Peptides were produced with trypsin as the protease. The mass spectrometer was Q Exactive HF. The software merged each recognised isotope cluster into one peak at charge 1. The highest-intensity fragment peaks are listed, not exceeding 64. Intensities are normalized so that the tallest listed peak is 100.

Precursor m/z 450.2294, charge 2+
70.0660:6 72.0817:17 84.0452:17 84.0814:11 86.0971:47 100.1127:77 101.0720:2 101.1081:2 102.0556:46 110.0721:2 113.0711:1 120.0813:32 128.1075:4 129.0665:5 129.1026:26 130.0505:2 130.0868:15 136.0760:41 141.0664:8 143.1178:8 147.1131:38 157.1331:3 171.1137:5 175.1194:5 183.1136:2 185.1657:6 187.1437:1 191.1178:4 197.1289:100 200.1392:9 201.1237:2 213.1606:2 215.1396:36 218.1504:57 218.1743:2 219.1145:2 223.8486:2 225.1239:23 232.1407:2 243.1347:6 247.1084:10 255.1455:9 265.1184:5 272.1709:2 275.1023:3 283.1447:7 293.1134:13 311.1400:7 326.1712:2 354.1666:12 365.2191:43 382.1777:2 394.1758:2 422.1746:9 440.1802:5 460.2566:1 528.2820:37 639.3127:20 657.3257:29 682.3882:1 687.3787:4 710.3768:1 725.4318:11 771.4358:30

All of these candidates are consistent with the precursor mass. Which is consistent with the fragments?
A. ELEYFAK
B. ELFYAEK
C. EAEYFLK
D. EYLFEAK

Candidate A.

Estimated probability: 99%
Assigned peaks: 84.0452 (imm(E-H2O)), 84.0814 (imm(K-NH3)), 86.0971 (imm(L/I)), 101.1081 (imm(K)), 102.0556 (a1), 120.0813 (imm(F)), 129.1026 (y1-H2O), 130.0868 (y1-NH3), 136.0760 (imm(Y)), 147.1131 (y1), 191.1178 (int FA-CO), 200.1392 (y2-H2O), 201.1237 (y2-NH3), 215.1396 (a2), 218.1504 (y2), 219.1145 (int FA), 225.1239 (b2-H2O), 243.1347 (b2), 265.1184 (int EY-CO), 275.1023 (int EY-H2O), 283.1447 (int YF-CO), 293.1134 (int EY), 311.1400 (int YF), 354.1666 (b3-H2O), 365.2191 (y3), 382.1777 (int YFA), 422.1746 (int EYF-H2O), 440.1802 (int EYF), 528.2820 (y4), 639.3127 (y5-H2O), 657.3257 (y5)